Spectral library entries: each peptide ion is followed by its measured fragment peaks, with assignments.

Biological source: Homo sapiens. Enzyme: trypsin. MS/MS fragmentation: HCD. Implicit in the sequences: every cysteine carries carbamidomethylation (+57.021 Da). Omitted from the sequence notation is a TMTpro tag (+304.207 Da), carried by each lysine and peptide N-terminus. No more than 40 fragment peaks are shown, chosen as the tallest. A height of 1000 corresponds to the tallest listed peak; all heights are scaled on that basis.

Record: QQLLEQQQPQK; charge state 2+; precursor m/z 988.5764
[158.092] 48; [175.119] 279; [227.756] 44; [230.170] 61;
[245.076] 63; [258.108] 36; [288.202] 36; [305.214] 68 "whole tag";
[374.117] 37; [416.261] 121; [433.272] 72 "b1+"; [451.320] 93 "y1+";
[545.301] 80; [546.305] 115; [556.193] 44; [557.188] 44;
[561.331] 96 "b2+"; [674.343] 236; [674.415] 120 "b3+"; [675.347] 520;
[676.431] 254 "y3+"; [684.260] 56; [702.273] 34; [773.347] 35;
[777.404] 38; [787.495] 82 "b4+"; [790.373] 81; [797.344] 40;
[890.487] 40; [911.428] 42; [916.543] 74 "b5+"; [917.546] 78 "b5+ isotope";
[954.431] 115; [971.458] 1000; [972.442] 860; [1044.594] 49 "b6+";
[1045.601] 56 "b6+ isotope"; [1172.655] 34 "b7+"; [1173.655] 58; [1301.719] 65
P(correct): 99%

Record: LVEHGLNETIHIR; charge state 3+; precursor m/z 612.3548
[110.071] 1000 "immonium H"; [167.081] 38; [175.119] 146 "y1+"; [195.087] 64 "int HG";
[251.150] 36 "int IH"; [267.109] 38 "int EH"; [274.691] 37; [288.203] 41 "y2+";
[305.215] 45 "whole tag"; [390.305] 37 "a1+"; [392.239] 202 "b4++"; [406.264] 36;
[408.235] 56 "y3-NH3+"; [418.300] 158 "b1+"; [420.750] 210 "b5++"; [425.262] 66 "y3+";
[451.321] 38; [511.831] 103; [517.368] 181 "b2+"; [538.345] 43 "y4+";
[548.374] 160; [595.825] 46; [618.416] 56 "a3+"; [639.392] 94 "y5+";
[640.854] 48; [646.410] 491 "b3+"; [708.931] 49; [768.435] 73 "y6+";
[865.449] 34 "y7-NH3+"; [866.452] 35 "y7-NH3+ isotope"; [882.477] 171 "y7+"; [883.480] 186 "y7+ isotope";
[995.561] 72 "y8+"; [996.565] 91; [1035.561] 40 "y9-NH3+"; [1036.561] 43 "y9-NH3+ isotope";
[1052.583] 179 "y9+"; [1053.586] 287; [1190.644] 68; [1319.688] 49
P(correct): 99%

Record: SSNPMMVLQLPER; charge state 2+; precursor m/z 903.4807
[110.071] 89; [147.076] 84; [175.119] 454 "y1+"; [230.171] 168;
[305.215] 157 "whole tag"; [345.691] 79; [376.252] 99; [384.187] 118 "y3-NH3+";
[392.247] 108 "b1+"; [401.213] 123 "y3+"; [451.321] 91; [580.342] 92;
[593.322] 208 "b3+"; [595.281] 222; [705.411] 201; [795.419] 91;
[821.415] 79 "b5+"; [822.418] 79 "b5+ isotope"; [882.455] 90; [885.480] 81;
[952.453] 84 "b6+"; [1052.527] 80; [1080.528] 89; [1137.574] 87;
[1213.640] 117 "y10+"; [1214.642] 268; [1227.595] 97; [1328.689] 78;
[1415.717] 105; [1431.689] 118; [1502.738] 113; [1577.785] 102;
[1628.784] 152; [1632.796] 91; [1633.807] 123; [1644.814] 259;
[1645.811] 751; [1646.807] 1000; [1649.822] 585; [1650.823] 714
P(correct): 99%